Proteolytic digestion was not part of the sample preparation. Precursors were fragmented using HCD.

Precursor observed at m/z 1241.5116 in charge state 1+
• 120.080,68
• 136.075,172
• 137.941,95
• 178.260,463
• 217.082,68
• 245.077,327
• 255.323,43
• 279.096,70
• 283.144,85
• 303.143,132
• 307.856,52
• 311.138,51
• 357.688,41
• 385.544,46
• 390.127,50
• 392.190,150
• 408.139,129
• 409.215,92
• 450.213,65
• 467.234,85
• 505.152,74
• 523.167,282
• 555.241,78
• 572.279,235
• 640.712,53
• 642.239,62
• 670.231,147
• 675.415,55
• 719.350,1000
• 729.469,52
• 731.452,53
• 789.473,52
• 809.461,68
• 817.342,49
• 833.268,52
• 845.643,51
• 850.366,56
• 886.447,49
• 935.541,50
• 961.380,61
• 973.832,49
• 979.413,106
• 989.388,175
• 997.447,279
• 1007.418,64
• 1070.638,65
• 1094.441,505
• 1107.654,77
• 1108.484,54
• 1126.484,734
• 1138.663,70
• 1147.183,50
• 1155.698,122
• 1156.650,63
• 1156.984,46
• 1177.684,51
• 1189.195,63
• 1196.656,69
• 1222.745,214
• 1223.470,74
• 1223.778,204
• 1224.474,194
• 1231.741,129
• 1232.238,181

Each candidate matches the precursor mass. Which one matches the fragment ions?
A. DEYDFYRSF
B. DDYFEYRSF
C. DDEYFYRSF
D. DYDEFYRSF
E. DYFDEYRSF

A
b and y ions that find a matching peak: 10 for A, 5 for B, 7 for C, 8 for D and 6 for E.

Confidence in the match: 0.99
Annotated peaks: Imm-F 120.08, Imm-Y 136.08, a2 217.08, b2 245.08, internal YD 279.10, internal FY-CO 283.14, internal FY 311.14, b3 408.14, y3 409.22, b4-H2O 505.15, b4 523.17, y4 572.28, a5 642.24, b5 670.23, y5 719.35, y6-NH3 817.34, y7-H2O 979.41, b7 989.39, y7 997.45, y8-H2O 1108.48, y8 1126.48, parent-NH3 1224.47